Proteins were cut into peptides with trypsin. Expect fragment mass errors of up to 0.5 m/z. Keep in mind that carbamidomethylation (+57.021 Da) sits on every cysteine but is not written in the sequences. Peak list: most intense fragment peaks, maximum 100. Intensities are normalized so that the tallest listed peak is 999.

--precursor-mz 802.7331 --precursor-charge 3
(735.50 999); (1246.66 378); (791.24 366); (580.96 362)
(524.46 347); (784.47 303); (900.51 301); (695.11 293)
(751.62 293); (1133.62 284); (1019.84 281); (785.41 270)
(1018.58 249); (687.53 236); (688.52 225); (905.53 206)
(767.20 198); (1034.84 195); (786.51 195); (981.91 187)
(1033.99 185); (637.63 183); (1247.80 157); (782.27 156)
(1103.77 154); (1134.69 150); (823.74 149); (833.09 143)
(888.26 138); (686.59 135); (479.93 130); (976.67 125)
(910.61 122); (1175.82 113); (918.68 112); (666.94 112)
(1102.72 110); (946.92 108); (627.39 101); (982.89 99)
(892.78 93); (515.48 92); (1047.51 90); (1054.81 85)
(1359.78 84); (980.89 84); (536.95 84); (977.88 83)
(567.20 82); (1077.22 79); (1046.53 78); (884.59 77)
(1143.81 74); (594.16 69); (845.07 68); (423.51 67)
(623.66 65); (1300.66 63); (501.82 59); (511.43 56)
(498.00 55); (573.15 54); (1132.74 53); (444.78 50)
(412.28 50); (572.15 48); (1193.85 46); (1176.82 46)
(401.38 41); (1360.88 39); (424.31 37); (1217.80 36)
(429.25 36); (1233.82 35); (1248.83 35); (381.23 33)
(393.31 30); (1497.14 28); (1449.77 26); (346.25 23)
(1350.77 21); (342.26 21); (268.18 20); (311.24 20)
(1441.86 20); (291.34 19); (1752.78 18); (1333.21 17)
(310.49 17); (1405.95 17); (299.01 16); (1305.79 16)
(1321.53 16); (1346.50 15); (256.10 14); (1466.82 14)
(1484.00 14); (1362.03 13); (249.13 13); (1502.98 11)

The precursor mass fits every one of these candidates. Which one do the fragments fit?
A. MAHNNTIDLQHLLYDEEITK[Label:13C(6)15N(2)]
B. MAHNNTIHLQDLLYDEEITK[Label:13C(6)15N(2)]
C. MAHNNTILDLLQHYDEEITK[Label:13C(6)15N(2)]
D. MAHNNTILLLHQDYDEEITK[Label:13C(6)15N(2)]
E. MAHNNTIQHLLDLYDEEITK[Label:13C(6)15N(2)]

MAHNNTIQHLLDLYDEEITK[Label:13C(6)15N(2)], choice E.

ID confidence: near certain
Interpreted peaks:
y5	627.39
y7	905.53
y8	1018.58
y9	1133.62
y10	1246.66
y11	1359.78
y17^2	1033.99
y18^2	1102.72
y18^3	735.50
b7	782.27
b8	910.61
b9	1047.51
b9^2	524.46
b10^2	580.96
b11^2	637.63
b12^2	695.11
b13^2	751.62
b14^2	833.09
b17^2	1019.84
y9 isotope	1134.69
y10 isotope	1247.80
y11 isotope	1360.88